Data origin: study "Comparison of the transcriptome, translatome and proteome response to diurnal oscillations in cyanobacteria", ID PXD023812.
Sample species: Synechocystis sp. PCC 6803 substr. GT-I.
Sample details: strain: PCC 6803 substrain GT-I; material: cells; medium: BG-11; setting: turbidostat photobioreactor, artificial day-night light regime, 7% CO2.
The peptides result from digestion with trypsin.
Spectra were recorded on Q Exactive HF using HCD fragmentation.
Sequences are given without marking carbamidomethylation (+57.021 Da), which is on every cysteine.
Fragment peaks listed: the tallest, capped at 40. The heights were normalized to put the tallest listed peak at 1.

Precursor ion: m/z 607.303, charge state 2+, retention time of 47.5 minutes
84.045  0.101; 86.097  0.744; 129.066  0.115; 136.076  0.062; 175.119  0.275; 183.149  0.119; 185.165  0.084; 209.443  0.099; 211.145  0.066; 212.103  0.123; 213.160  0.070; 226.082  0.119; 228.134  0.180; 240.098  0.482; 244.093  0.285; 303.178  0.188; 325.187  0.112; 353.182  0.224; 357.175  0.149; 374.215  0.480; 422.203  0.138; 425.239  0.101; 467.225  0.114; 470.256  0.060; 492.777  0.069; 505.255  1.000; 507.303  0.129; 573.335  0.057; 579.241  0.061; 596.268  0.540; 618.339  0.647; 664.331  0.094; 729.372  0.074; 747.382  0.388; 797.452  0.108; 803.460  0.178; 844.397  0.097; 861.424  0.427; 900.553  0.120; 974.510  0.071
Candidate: [-17.0265]-QQLNEIMAQR (very high, 99%)
PTMs: cyclisation to pyroglutamate on the N-terminus
Bonds covered: 8 of 9
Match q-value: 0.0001
From protein: Probable ATP-dependent Clp protease proteolytic subunit 3 (clpP3, P74467)
Protein positions: 152-161
Taxon: Synechocystis sp.
Neutral mass: 1212.591 Da
Order taken from the database: Q1-Q2
Assigned peaks: {"84.045": "a1", "86.097": "imm. L/I", "175.119": "y1", "212.103": "a2", "226.082": "internal NE-H2O", "228.134": "internal LN", "240.098": "b2", "244.093": "internal NE", "303.178": "y2", "325.187": "a3", "353.182": "b3", "357.175": "internal LNE", "374.215": "y3", "467.225": "b4", "505.255": "y4", "579.241": "b5-NH3", "596.268": "b5", "618.339": "y5", "729.372": "y6-H2O", "747.382": "y6", "844.397": "y7-NH3", "861.424": "y7", "974.510": "y8"}